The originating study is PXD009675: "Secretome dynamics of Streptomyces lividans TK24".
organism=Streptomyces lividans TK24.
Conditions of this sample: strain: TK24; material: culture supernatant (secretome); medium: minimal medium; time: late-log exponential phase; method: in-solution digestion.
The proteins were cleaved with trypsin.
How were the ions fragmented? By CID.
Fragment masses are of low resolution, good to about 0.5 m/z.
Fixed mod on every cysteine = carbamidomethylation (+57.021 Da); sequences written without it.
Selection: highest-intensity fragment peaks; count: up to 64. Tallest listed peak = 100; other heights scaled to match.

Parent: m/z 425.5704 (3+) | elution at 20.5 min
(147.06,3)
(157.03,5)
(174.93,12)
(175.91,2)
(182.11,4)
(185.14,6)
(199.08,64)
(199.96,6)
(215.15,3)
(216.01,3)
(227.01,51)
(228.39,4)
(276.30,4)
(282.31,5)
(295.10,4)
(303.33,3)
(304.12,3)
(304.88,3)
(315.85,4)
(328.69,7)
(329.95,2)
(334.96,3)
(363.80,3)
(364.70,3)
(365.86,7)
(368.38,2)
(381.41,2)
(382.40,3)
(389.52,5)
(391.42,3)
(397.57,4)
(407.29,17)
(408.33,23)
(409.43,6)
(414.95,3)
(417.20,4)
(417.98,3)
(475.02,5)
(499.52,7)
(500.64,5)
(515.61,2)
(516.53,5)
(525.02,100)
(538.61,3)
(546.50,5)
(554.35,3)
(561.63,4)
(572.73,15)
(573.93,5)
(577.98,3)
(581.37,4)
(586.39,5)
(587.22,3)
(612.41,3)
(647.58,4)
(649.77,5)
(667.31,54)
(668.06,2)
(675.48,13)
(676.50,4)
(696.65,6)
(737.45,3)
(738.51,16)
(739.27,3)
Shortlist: {"LLTTLGDEEKR": 0.90}
Modifications: none
Theoretical neutral mass: 1273.6878 Da
Explained intensity: 42%
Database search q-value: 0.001
Species: Streptomyces lividans
Precursor neutral mass: 1273.689 Da
Residues the ladder does not order: T3-K10
Marked peaks:
- 174.93: y1
- 199.08: a2
- 227.01: b2
- 525.02: y9(2+)
- 572.73: y10-17(2+) or y10-18(2+)